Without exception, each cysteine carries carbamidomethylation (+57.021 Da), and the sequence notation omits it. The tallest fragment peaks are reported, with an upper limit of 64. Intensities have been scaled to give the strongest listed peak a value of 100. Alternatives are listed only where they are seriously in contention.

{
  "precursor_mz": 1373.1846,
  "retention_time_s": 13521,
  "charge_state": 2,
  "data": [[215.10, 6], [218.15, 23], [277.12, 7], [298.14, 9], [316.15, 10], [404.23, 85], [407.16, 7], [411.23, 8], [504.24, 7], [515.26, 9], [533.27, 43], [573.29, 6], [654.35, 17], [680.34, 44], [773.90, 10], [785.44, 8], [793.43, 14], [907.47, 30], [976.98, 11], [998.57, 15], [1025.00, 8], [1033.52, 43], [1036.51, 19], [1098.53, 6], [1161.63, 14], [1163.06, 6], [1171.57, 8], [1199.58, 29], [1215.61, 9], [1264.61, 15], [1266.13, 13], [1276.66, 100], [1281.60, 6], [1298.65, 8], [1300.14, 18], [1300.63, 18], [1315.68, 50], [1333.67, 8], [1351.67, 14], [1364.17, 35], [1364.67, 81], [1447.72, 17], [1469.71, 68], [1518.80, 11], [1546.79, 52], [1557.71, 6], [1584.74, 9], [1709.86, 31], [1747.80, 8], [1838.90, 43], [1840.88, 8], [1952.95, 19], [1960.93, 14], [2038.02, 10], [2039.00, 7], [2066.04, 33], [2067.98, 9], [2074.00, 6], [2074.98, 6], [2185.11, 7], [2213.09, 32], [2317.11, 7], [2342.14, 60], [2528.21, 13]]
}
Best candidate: DVTLGSVLGRYDGNVYENLFEWAK
ID confidence: 99%
Modified residues: none; Precursor error: +3.7 ppm; Intensity explained: 95%; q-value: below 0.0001; Precursor neutral mass: 2744.355 Da
Peak annotations:
215.10,b2
218.15,y2
277.12,FE internal
298.14,b3-18
316.15,b3
404.23,y3
407.16,YEN internal
411.23,b4-18
504.24,ENLF internal
515.26,y4-18
533.27,y4
573.29,b6
654.35,b7-18
680.34,y5
773.90,b15^2+
785.44,b8
793.43,y6
907.47,y7
976.98,b18^2+
998.57,b10
1025.00,b19-17^2+
1033.52,b19^2+
1036.51,y8
1098.53,b20-17^2+
1161.63,b11
1163.06,b21-17^2+
1171.57,b21^2+
1199.58,y9
1215.61,y21^2+
1264.61,b22^2+
1266.13,y22^2+
1276.66,b12
1298.65,y10
1300.14,b23^2+
1315.68,y23^2+
1333.67,b13
1364.17,p-18^2+
1364.67,p-17^2+
1447.72,b14
1469.71,y12
1518.80,a15
1546.79,b15
1584.74,y13
1709.86,b16
1747.80,y14
1838.90,b17
1952.95,b18
1960.93,y16
2038.02,a19
2066.04,b19
2074.00,y17
2185.11,a20
2213.09,b20
2317.11,y20
2342.14,b21
2528.21,b22

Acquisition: Sample origin: Mus musculus. Recorded for this sample: material: primary hepatocytes; genotype: liver-specific Cluh knockout. The digestion used trypsin. Instrument: Q Exactive (fragmentation by HCD).